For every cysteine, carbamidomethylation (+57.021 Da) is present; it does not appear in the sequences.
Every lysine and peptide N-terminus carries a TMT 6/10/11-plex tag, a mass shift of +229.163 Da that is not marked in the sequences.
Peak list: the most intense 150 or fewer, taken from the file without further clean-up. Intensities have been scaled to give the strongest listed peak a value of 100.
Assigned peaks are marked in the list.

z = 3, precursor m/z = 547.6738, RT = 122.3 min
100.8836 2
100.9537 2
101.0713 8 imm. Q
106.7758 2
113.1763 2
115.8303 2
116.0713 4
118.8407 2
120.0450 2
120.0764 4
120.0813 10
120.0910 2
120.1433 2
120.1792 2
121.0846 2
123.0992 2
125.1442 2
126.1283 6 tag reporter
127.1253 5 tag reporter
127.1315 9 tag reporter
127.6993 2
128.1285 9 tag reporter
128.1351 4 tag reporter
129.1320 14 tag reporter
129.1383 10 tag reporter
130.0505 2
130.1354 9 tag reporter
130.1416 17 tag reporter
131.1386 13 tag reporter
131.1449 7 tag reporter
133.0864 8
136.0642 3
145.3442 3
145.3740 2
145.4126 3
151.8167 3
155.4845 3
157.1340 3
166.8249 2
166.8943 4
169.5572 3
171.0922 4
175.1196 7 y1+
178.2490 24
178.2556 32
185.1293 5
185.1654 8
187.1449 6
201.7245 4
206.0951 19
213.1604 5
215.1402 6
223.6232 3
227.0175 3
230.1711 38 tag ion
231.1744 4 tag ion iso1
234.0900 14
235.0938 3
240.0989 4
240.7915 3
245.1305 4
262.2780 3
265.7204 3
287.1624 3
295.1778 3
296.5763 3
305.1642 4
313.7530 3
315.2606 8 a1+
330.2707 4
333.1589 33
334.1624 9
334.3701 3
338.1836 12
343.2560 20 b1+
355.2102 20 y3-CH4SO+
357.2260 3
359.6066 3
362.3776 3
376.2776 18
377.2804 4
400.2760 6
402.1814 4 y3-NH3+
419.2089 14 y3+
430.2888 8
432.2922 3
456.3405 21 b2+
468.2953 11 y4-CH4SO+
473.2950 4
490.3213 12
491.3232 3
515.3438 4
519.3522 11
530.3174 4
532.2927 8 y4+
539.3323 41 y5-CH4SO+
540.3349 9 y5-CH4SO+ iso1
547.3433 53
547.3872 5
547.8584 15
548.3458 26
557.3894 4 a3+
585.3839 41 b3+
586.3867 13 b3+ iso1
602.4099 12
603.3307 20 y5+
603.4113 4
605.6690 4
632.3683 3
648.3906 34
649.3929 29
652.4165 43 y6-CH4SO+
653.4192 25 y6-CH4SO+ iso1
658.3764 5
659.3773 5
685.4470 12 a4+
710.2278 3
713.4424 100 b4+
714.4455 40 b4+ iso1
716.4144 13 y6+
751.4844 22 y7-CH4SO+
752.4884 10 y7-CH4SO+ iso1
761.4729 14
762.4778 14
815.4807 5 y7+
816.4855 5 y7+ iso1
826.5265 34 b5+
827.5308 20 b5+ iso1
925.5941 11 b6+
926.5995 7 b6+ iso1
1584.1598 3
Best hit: ILEQIVLALPM[+15.9949]R
Match confidence: 99%
Modified residues: oxidation on M11
Molecular formula: C72[13C]4H134N17[15N]O19S
Monoisotopic mass: 1639.9898 Da
Precursor error: +6.0 ppm
Explained intensity: 54%
Bond coverage: 10 of 11
Protein: DUF177 domain-containing protein (Dhaf_3825, B8FRT1)
Position in protein: 114-125
Taxon: Desulfitobacterium hafniense
Measured neutral mass: 1640.000 Da
Order not fixed by the main ion series: P10-M11

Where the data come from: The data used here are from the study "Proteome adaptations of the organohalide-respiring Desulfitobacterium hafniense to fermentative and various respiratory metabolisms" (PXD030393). Organism of origin: Desulfitobacterium hafniense DCB-2. The sample: strain: DCB-2; material: cells; extract: OFF-Gel peptide fraction; fraction: 06. Proteins were subjected to digestion with trypsin. Instrument: Orbitrap Fusion Lumos; fragmentation: HCD.